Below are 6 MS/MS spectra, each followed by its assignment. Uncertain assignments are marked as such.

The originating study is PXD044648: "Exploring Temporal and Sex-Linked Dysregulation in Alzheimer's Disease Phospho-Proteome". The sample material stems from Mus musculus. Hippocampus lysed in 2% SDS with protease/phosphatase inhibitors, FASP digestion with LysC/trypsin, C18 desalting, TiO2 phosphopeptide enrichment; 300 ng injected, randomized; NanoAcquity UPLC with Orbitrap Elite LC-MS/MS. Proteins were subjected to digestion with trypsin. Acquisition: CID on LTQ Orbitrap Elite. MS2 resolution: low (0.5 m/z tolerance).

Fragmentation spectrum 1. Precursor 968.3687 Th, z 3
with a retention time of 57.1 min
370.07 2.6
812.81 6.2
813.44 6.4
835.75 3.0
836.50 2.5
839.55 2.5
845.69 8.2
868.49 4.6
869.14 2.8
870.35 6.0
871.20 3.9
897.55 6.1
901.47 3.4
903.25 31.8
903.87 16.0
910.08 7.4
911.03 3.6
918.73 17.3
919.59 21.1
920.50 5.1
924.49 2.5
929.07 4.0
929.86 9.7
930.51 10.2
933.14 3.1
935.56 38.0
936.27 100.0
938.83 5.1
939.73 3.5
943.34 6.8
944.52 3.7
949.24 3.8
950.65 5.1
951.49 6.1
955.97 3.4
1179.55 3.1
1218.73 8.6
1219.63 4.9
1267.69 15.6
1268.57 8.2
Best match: MAS(ph)PPPSGPPS(ph)AAHT(ph)PFHQS(ph)PVEEK
Confidence: very low
Other possibilities: MAS(ph)PPPS(ph)GPPSAAHT(ph)PFHQS(ph)PVEEK [very low]
Positional isomers that this scan does not fully resolve.
Peak identities (best match): 1267.69: y22^2, 845.69: y22^3, 370.07: b3, 1179.55: y10-H3PO4, 903.87: y15-H3PO4^2, 918.73: y24-H2O^3, 901.47: b10-H3PO4, 813.44: b16-H3PO4^2, 1218.73: y22-H3PO4^2 or y21^2

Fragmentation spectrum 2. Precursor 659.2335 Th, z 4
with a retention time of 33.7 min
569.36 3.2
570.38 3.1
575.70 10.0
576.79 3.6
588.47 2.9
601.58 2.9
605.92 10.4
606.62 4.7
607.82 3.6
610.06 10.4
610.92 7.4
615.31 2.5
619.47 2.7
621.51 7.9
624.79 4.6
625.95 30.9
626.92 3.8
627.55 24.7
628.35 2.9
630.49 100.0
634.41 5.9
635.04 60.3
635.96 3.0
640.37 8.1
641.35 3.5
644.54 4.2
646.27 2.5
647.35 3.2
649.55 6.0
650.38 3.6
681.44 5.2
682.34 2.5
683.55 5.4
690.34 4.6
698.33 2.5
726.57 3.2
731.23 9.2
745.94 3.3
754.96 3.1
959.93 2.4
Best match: EKAEEEGGS(ph)EEEGSDRS(ph)PQES(ph)K
Confidence: very low
Other possibilities: EKAEEEGGS(ph)EEEGS(ph)DRS(ph)PQESK [very low]; EKAEEEGGS(ph)EEEGS(ph)DRSPQES(ph)K [very low]
Positional isomers that this scan does not fully resolve.
Peak identities (best match): 625.95: y10^2, 640.37: y16^3, 731.23: b19^3, 635.04: prec-H3PO4^4

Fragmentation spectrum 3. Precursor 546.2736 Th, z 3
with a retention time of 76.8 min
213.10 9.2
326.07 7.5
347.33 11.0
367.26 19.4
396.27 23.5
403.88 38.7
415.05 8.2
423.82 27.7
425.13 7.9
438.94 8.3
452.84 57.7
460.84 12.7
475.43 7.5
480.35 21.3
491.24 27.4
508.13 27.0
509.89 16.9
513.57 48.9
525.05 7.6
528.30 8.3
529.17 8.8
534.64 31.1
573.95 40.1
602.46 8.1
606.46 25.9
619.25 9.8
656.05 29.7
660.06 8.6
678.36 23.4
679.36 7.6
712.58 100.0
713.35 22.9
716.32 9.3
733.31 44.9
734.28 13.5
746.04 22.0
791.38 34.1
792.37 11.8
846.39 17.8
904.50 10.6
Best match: RGIS(ph)ALLLNQGN(deam)GDK
Confidence: fairly high
Peak identities: 491.24: y5, 619.25: y6, 733.31: y7, 367.26: y7^2, 846.39: y8, 423.82: y8^2, 480.35: y9^2, 656.05: y12^2, 712.58: y13^2, 678.36: b6, 791.38: b7, 904.50: b8, 452.84: b8^2, 509.89: b9^2, 573.95: b10^2, 602.46: b11^2, 660.06: b12^2, 746.04: b14^2, 716.32: y7-NH3, 347.33: b7-H3PO4^2, 403.88: b8-H3PO4^2, 460.84: b9-H3PO4^2, 525.05: b10-H3PO4^2, 396.27: b4-H3PO4 or b7^2, 513.57: prec-H3PO4^3, 734.28: y7 13C, 792.37: b7 13C

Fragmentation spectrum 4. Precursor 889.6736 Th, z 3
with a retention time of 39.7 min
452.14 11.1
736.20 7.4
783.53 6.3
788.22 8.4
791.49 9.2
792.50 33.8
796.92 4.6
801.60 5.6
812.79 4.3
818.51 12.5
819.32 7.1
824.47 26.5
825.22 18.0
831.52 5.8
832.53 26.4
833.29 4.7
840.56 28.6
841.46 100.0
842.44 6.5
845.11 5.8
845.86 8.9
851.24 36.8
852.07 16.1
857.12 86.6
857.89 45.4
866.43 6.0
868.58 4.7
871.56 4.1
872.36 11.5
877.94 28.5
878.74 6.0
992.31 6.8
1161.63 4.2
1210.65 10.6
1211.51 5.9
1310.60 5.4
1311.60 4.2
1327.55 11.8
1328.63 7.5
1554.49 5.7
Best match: KNDGVKESSES(ph)T(ph)NTT(ph)IEDEDTK
Confidence: very low
Other possibilities: KNDGVKES(ph)S(ph)ESTNTT(ph)IEDEDTK [very low]; KNDGVKES(ph)SES(ph)TNTT(ph)IEDEDTK [very low]; KNDGVKESSES(ph)TNT(ph)T(ph)IEDEDTK [very low]
Positional isomers that this scan does not fully resolve.
Peak identities (best match): 736.20: y6, 1210.65: b20^2, 831.52: y7-H2O, 832.53: y7-NH3, 788.22: y12-H2O^2, 812.79: y13-H3PO4^2, 840.56: b8-H2O, 1161.63: b20-H3PO4^2, 857.12: prec-H3PO4^3

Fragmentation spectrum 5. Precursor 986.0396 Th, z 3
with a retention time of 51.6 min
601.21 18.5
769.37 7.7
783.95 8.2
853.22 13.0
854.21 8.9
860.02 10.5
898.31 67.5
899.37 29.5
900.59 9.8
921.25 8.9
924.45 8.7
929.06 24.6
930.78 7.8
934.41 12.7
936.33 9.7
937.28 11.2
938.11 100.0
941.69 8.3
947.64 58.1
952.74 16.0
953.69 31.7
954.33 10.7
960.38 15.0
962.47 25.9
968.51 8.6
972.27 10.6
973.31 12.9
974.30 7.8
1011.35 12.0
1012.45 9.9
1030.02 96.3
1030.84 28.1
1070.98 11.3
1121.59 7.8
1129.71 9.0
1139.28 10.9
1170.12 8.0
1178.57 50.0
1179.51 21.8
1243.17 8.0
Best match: EAAEAEPAEPSS(ph)PAAEAEGASAS(ph)STSS(ph)PK
Confidence: very low
Other possibilities: EAAEAEPAEPSS(ph)PAAEAEGASASS(ph)TSS(ph)PK [very low]; EAAEAEPAEPSS(ph)PAAEAEGASASSTS(ph)S(ph)PK [very low]; EAAEAEPAEPSS(ph)PAAEAEGAS(ph)ASSTSS(ph)PK [very low]
Positional isomers that this scan does not fully resolve.
Peak identities (best match): 853.22: y7, 1011.35: y9, 1139.28: y11, 1030.02: y20^2, 1178.57: y23^2, 1243.17: y24^2, 601.21: b6, 769.37: b8, 898.31: b9, 973.31: b20^2, 924.45: b20-H3PO4^2 or y8, 938.11: b19^2 or y18^2, 953.69: prec-H3PO4^3, 899.37: b9 13C, 1012.45: y9 13C

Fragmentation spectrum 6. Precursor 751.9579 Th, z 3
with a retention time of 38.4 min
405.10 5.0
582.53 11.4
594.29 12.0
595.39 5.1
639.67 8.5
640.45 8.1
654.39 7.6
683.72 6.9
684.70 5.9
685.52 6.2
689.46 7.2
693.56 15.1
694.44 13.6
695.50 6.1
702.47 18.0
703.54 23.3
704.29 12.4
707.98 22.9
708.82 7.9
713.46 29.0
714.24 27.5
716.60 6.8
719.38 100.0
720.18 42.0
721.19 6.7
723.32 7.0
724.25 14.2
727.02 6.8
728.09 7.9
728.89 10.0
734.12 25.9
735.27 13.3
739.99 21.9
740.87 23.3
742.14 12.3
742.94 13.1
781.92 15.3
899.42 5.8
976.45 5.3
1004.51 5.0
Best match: QGDET(ph)PS(ph)TNNGSDDEKTGLK as its M+1 isotope
Confidence: very low
Other possibilities: QGDET(ph)PSTNNGS(ph)DDEKTGLK as its M+1 isotope [very low]; QGDET(ph)PST(ph)NNGSDDEKTGLK as its M+1 isotope [very low]; QGDET(ph)PSTNNGSDDEKT(ph)GLK as its M+1 isotope [very low]
Positional isomers that this scan does not fully resolve.
Peak identities (best match): 639.67: y12^2, 976.45: b8, 723.32: b13-H2O^2, 740.87: b14-H3PO4^2, 582.53: y11^2 or b11-H3PO4^2, 719.38: prec-H3PO4^3